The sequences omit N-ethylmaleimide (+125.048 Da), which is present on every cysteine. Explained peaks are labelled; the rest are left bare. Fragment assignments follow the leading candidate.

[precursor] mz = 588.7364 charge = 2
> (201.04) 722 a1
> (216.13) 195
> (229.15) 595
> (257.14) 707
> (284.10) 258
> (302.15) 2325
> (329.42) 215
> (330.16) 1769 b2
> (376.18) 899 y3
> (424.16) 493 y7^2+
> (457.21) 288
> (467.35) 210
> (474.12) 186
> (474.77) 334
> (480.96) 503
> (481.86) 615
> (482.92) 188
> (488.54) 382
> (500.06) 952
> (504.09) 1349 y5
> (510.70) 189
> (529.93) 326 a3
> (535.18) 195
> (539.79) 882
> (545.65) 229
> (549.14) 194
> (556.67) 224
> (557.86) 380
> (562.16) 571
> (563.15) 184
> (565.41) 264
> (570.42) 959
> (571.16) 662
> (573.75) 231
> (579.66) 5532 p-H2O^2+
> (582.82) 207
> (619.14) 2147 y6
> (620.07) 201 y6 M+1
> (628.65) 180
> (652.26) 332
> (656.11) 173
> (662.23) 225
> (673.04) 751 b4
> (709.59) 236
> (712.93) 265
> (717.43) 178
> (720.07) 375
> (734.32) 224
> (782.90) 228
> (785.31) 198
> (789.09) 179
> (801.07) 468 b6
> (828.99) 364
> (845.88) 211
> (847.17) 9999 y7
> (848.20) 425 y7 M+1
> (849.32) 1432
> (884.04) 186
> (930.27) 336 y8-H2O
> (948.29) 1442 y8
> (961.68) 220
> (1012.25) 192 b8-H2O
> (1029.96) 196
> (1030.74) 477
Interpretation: CTCDGATQK
Reliability: 99%
Elemental formula: C46H73N13O19S2
Theoretical neutral mass: 1175.4587 Da
Intensity explained: 58%
Bond coverage: 5 of 8
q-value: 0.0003

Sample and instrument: The peptides come from proteins digested with trypsin. Data were collected with CID fragmentation on Orbitrap Fusion Lumos. Low-resolution MS/MS; allow 0.5 m/z on fragment masses.